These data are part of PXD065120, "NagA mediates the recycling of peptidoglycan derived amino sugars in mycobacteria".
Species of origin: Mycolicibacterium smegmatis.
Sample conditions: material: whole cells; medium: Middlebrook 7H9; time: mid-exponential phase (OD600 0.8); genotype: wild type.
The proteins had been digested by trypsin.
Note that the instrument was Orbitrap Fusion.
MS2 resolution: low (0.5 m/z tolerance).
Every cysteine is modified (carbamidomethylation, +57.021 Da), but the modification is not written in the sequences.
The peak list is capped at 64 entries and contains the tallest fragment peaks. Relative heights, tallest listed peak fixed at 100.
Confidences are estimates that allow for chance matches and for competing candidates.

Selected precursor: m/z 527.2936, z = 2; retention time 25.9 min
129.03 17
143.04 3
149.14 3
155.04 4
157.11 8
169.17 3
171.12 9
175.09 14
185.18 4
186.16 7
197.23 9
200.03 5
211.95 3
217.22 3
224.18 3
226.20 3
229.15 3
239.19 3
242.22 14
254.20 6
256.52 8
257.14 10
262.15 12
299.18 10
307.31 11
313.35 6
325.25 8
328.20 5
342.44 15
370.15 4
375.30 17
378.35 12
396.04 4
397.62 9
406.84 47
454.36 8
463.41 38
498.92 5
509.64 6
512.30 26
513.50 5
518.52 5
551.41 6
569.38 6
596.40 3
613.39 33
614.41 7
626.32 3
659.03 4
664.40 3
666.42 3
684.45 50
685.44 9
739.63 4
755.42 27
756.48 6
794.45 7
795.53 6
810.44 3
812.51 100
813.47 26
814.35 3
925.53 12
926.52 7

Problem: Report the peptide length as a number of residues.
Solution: The peptide is 11 residues long.

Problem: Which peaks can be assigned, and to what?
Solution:
- 175.09: y1
- 262.15: y2
- 375.30: y3
- 512.30: y4
- 613.39: y5
- 307.31: y5(2+)
- 684.45: y6
- 755.42: y7
- 378.35: y7(2+)
- 812.51: y8
- 406.84: y8(2+)
- 925.53: y9
- 463.41: y9(2+)
- 498.92: y10(2+)
- 129.03: b2
- 242.22: b3
- 299.18: b4
- 370.15: b5
- 157.11: y1-H2O
- 596.40: y5-NH3
- 666.42: y6-H2O
- 794.45: y8-H2O
- 224.18: b3-H2O
- 614.41: y5 13C
- 685.44: y6 13C
- 756.48: y7 13C
- 813.47: y8 13C
- 926.52: y9 13C

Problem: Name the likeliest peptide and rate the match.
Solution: GALGAATHLSR, confident

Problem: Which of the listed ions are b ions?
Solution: b2, b3, b4 and b5.

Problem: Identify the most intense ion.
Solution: The signal at m/z 812.51 corresponds to y8, namely the last 8 residues (GAATHLSR), charge 1+.

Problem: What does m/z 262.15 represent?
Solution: Peak at m/z 262.15, assigned y2: the last 2 residues (SR), charge 1+.

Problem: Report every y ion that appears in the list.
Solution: y1, y2, y3, y4, y5, y6, y7, y8, y9 and y10.